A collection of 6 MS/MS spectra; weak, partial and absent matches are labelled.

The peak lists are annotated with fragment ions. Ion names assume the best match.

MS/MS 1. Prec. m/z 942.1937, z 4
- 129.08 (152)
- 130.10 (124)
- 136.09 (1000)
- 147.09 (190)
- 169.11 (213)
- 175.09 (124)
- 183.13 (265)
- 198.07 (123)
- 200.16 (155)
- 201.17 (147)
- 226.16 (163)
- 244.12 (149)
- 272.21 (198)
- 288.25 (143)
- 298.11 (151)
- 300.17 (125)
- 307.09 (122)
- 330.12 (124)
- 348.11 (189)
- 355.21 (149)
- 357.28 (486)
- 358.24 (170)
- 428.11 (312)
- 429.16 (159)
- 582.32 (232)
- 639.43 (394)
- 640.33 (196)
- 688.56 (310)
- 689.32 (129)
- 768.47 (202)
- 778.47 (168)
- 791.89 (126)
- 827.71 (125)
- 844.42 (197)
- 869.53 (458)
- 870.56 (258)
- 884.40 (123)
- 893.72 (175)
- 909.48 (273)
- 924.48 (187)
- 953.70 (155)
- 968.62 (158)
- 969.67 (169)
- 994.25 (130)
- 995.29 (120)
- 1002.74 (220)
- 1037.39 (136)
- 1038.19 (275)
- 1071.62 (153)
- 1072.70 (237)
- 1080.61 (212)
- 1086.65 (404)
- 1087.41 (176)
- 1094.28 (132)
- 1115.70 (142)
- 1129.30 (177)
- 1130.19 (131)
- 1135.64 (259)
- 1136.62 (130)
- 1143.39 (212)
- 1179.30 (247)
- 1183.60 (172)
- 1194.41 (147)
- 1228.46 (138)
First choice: not identified
Measured neutral mass: 3764.746 Da

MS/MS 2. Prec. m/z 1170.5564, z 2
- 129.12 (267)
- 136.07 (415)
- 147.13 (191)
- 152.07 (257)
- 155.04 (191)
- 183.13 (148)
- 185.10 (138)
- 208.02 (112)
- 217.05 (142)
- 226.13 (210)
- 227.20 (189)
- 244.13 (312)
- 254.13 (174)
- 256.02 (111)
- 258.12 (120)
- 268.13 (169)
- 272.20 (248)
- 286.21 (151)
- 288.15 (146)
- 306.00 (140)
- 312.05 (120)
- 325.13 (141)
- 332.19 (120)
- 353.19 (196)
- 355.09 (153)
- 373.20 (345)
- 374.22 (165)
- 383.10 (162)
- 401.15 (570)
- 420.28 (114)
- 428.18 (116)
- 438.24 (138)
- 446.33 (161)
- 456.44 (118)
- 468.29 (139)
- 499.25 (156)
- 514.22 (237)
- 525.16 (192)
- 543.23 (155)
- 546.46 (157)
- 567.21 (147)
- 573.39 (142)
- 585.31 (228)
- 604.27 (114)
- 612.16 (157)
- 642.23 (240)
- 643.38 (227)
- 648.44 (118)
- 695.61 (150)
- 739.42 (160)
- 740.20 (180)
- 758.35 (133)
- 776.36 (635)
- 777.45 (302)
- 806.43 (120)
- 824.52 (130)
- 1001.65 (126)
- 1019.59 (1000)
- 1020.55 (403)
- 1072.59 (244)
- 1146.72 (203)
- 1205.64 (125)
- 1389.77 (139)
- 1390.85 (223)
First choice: none found
Measured neutral mass: 2339.098 Da

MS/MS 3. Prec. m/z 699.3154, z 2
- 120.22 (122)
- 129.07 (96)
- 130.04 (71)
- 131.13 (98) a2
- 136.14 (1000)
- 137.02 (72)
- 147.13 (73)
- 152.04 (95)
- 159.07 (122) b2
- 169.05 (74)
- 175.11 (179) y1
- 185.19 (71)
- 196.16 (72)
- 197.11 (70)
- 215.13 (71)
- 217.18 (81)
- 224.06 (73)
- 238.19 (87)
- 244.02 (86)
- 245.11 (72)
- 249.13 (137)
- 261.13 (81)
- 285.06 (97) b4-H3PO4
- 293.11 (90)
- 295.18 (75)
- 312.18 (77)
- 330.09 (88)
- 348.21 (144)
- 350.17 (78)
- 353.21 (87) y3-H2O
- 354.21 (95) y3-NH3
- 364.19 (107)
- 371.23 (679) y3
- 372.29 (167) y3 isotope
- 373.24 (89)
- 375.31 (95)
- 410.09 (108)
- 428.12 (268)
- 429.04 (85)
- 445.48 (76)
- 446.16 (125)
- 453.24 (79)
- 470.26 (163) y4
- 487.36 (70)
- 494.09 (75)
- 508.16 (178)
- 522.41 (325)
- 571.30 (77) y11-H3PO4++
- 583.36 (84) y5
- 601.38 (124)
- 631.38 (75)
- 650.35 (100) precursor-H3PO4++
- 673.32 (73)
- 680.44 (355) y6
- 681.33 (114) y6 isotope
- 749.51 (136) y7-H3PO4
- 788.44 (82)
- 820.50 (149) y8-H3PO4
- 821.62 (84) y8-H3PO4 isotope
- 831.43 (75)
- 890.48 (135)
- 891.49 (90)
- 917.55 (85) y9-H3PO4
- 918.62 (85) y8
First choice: SAGS[Phospho]PAS[Phospho]PLVPVR
Probability: 98%
Competing matches: nothing close
Calculated mass: 1396.6153 Da
Error: +0.7 ppm
Matched intensity: 35%
Measured neutral mass: 1396.616 Da

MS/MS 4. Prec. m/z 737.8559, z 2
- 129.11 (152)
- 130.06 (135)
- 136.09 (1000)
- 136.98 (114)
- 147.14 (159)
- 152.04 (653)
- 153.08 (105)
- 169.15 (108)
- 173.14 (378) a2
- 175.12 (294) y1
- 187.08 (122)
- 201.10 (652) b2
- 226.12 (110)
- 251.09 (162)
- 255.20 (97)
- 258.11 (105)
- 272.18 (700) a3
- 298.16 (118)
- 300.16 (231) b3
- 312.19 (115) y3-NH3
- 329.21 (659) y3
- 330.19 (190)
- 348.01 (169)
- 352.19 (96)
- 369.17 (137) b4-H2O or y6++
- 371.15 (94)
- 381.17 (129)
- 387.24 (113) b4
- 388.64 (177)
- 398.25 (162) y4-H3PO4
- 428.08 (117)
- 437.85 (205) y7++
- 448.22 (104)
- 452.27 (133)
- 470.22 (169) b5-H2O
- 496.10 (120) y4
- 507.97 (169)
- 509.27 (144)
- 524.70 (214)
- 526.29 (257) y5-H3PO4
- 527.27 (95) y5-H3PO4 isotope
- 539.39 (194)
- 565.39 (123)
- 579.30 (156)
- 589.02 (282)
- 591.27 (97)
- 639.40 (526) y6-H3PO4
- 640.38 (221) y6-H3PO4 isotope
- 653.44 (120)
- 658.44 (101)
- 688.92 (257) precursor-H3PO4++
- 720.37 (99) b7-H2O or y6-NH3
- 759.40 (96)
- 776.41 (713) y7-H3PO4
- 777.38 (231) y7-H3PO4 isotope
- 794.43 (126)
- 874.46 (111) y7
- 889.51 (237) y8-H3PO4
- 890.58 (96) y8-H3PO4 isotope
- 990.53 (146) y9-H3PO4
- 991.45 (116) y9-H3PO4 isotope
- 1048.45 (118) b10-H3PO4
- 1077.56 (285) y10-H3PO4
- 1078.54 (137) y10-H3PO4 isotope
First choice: AEVSTIHLQS[Phospho]PGR
Probability: 98%
Competing matches: nothing close
Calculated mass: 1473.6977 Da
Error: -0.3 ppm
Matched intensity: 55%
Measured neutral mass: 1473.697 Da

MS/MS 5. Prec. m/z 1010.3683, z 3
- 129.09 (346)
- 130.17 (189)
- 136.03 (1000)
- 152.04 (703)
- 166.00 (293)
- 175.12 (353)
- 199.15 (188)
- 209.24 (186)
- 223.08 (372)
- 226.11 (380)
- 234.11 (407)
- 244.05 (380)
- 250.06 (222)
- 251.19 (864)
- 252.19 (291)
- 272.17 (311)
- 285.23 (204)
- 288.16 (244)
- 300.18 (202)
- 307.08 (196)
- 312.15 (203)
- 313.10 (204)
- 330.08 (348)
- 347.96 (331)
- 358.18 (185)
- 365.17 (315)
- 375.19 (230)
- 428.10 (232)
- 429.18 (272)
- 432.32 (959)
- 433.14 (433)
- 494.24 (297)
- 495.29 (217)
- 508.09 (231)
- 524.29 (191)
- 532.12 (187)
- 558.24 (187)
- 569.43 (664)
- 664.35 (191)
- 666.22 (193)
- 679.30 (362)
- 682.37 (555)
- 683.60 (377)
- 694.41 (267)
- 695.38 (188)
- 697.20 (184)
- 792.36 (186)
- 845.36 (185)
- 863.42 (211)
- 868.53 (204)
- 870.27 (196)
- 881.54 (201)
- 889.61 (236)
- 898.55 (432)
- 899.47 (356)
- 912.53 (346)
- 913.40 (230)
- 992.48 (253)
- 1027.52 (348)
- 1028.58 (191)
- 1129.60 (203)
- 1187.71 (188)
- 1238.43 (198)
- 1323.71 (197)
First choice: unidentified
Measured neutral mass: 3028.083 Da

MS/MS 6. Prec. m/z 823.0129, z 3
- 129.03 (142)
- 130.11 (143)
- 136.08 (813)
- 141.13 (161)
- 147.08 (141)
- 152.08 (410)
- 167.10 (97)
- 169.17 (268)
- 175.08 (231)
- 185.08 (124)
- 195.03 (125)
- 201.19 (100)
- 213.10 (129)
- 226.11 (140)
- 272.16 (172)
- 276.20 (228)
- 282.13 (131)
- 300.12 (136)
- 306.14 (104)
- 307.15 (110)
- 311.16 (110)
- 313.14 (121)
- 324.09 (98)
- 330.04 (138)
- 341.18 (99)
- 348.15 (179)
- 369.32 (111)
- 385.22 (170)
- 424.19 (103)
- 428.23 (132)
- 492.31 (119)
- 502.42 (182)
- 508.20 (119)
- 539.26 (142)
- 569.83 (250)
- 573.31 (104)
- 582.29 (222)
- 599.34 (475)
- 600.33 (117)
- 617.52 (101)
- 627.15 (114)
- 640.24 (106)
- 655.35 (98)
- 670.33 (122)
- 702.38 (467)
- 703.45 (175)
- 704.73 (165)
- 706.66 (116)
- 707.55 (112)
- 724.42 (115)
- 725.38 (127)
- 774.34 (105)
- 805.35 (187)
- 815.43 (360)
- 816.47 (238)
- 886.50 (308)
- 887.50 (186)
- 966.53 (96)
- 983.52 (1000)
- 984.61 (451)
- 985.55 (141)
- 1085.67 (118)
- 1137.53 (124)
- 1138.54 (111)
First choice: unassigned
Measured neutral mass: 2466.017 Da

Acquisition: The analysed material came from Mus musculus. MS instrument: Orbitrap Fusion Lumos. Low-resolution MS/MS; allow 0.5 m/z on fragment masses.